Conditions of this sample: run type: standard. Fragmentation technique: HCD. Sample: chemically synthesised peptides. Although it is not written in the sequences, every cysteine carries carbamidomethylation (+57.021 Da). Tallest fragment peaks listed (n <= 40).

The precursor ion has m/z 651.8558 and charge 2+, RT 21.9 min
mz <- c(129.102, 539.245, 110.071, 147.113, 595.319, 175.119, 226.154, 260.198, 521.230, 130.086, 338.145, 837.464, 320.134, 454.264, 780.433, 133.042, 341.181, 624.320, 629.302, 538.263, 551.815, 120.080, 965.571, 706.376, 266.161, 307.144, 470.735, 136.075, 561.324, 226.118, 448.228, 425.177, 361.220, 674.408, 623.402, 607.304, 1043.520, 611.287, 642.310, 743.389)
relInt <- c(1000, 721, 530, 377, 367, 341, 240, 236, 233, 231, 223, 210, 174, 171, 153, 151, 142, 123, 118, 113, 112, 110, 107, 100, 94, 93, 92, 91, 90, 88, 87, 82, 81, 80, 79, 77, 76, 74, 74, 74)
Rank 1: EAHKYITAELK
Certainty: 99%
Formula: C59H95N15O18
Monoisotopic mass: 1301.6980 Da
Precursor neutral mass: 1301.697 Da
Residues the ladder does not order: E1-A2, T7-E9
What each peak is:
| m/z | ion |
|---|---|
| 147.11 | y1 |
| 260.20 | y2 |
| 561.32 | y5 |
| 674.41 | y6 |
| 837.46 | y7 |
| 965.57 | y8 |
| 551.82 | y9²⁺ |
| 338.15 | b3 |
| 629.30 | b5 |
| 1043.52 | b9 |
| 129.10 | y1-H2O |
| 130.09 | y1-NH3 |
| 320.13 | b3-H2O |
| 448.23 | b4-H2O |
| 611.29 | b5-H2O |
| 110.07 | imm. H |
| 136.08 | imm. Y |